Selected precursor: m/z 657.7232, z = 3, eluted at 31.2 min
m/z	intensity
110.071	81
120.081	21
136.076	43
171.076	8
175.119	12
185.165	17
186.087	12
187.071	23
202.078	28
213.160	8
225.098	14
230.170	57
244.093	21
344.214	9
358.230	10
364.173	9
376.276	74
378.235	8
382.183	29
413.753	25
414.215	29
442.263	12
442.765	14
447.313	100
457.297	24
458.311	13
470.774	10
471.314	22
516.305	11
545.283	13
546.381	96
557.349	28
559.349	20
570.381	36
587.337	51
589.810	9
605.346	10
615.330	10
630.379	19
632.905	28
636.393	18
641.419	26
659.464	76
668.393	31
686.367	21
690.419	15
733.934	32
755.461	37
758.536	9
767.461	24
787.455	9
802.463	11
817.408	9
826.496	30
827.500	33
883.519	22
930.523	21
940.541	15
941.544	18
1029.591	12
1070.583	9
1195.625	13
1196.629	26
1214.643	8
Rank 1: (tmt)-QIVANAGGEGSVIVAK(tmt) [almost certain, 99%]
Precursor mass error: -4.5 ppm
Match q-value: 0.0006
Observed mass: 1970.148 Da
Assigned peaks:
447.31  y2
546.38  y3
659.46  y4
376.28  y1
230.17  intact tag
755.46  b5
570.38  b3
826.50  b6
641.42  b4
883.52  b7
471.31  b2
244.09  internal GGE
940.54  b8
1195.63  b11-H2O
186.09  internal AGG
358.23  b1
758.54  y5

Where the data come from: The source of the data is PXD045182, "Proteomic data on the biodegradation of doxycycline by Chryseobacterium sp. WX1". The material is from Chryseobacterium sp. P567. Sample details: strain: WX1; material: cells; time: 24 h; medium: doxycycline degradation medium. For digestion, trypsin was used. Acquired on Orbitrap Exploris 480 with HCD.